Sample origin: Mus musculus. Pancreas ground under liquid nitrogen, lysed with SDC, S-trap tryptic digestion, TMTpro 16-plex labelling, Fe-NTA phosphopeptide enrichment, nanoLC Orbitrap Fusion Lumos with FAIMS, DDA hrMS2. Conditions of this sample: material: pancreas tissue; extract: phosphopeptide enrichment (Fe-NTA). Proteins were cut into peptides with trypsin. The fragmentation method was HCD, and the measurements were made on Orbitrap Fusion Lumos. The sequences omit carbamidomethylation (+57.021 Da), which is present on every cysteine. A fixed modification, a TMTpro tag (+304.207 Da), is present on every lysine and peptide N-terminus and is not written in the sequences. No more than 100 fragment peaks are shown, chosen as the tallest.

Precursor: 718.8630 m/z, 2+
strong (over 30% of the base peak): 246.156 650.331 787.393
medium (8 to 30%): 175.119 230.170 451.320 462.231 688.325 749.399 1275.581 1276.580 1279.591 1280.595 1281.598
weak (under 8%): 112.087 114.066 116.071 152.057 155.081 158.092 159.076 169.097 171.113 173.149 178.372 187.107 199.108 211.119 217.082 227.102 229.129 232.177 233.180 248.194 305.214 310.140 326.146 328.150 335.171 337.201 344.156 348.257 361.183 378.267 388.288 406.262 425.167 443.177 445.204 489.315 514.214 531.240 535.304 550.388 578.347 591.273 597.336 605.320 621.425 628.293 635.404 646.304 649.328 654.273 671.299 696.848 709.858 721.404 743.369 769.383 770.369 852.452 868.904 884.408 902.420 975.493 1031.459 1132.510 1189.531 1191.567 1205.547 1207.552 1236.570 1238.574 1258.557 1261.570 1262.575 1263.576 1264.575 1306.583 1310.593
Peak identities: 112.087 imm R-NH3, 158.092 y1-NH3, 175.119 y1, 199.108 PE-CO internal, 217.082 TD internal, 227.102 PE internal, 229.129 y2-NH3, 246.156 y2, 305.214 cleaved tag, 310.140 PET-H2O internal, 328.150 PET internal, 344.156 y3-NH3, 361.183 y3, 378.267 a1, 406.262 b1, 443.177 PETD internal, 445.204 y4-NH3, 462.231 y4, 514.214 PETDA internal, 535.304 b2, 591.273 y5, 650.331 b3, 671.299 y6-NH3, 688.325 y6, 709.858 precursor-H2O++, 721.404 a4, 749.399 b4, 769.383 y7-H2O, 770.369 y7-NH3, 787.393 y7, 884.408 y8-H2O, 902.420 y8, 975.493 b6, 1031.459 y9, 1191.567 b8
Suggested sequence: TEDVPETDAR - confident, 99%
Mods: only the fixed ones; Chemical formula: C53[13C]7H98N14[15N]2O24; Bonds covered: 9 of 9; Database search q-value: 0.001; Taxon: Mus musculus; Specificity: one end was not made by the enzyme; Residues whose order the peaks leave open: none